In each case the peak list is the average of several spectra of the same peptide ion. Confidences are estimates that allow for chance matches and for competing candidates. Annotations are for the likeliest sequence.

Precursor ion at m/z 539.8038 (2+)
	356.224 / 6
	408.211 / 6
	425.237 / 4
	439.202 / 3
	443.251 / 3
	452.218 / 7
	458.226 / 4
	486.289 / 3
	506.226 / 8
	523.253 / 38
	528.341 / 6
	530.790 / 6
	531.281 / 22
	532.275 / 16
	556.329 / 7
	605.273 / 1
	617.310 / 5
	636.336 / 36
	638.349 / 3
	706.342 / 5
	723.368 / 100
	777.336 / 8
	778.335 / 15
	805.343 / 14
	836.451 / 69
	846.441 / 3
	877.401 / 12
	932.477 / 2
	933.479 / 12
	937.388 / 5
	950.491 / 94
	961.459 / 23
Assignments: 452.218: y3 +YNR | 523.253: y4 +A | 636.336: y5 +I | 723.368: y6 +S | 836.451: y7 +L | 950.491: y8 +N | 356.224: b3 +KNL | 443.251: b4 +S | 506.226: y4-17 | 706.342: y6-17 | 932.477: y8-18 | 530.790: precursor-18^2 | 531.281: precursor-17^2
Shortlist:
* KNLSIAYNR 99%
Mods: none
Formula: C47H79N15O14
Monoisotopic mass: 1077.5931 Da
Backbone bonds with an ion: 6 of 8
Protein match: ATP synthase subunit gamma, chloroplastic (P0C1M0)
Residues: 329-337

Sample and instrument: The specimen is from Zea mays. Fragmentation was done with CID.